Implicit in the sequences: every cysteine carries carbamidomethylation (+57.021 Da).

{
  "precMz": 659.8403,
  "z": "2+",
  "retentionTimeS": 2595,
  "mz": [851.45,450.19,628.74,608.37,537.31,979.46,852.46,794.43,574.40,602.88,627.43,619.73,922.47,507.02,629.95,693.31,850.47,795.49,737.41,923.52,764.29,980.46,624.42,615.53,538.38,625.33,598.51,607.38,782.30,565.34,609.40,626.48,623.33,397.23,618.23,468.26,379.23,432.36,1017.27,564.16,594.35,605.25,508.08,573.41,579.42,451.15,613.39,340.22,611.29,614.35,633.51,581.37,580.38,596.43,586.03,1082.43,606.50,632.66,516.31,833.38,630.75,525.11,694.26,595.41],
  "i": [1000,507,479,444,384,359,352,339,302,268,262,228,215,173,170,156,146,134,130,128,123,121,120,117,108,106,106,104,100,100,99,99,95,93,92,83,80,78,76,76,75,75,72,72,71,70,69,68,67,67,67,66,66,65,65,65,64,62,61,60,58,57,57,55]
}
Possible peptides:
1) GGGPAGAGGEAPAALR(+10) - firm
Chemical formula: C48[13C]6H89N15[15N]4O19 | Calculated mass: 1317.6665 Da | Precursor mass error: -0.3 ppm | Matched intensity: 60% | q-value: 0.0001 | Source protein: Exosome complex component MTR3 (EXOSC6, Q5RKV6) | Protein positions: 78-93 | Taxon: Homo sapiens | Measured neutral mass: 1317.666 Da
Peak identities: y5 (537.31), y6 (608.37), y7 (737.41), y8 (794.43), y9 (851.45), y10 (922.47), y11 (979.46), y13 2+ (574.40), y14 2+ (602.88), b5 (340.22), b6 (397.23), b7 (468.26), b8 (525.11), b11 (782.30), y9-H2O (833.38), b6-H2O (379.23), b7-H2O (450.19), b9-H2O (564.16), b10-H2O (693.31), b11-H2O (764.29), y5 isotope (538.38), y6 isotope (609.40), b10-H2O isotope (694.26), y8 isotope (795.49), y9 isotope (852.46), y10 isotope (923.52), y11 isotope (980.46)

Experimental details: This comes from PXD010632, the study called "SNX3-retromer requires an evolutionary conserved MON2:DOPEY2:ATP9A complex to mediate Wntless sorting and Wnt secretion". Organism of origin: Homo sapiens. Sample details: strain: RPE-1; material: cell lysate; extract: GFP nanotrap immunoprecipitation; silac channels: GFP (light), GFP-SNX3 (medium), GFP-SNX12 (heavy). Peptides were produced with trypsin as the protease. MS2 spectra: CID, acquired on LTQ Orbitrap Velos. The fragment scans are low resolution (about ±0.5 m/z).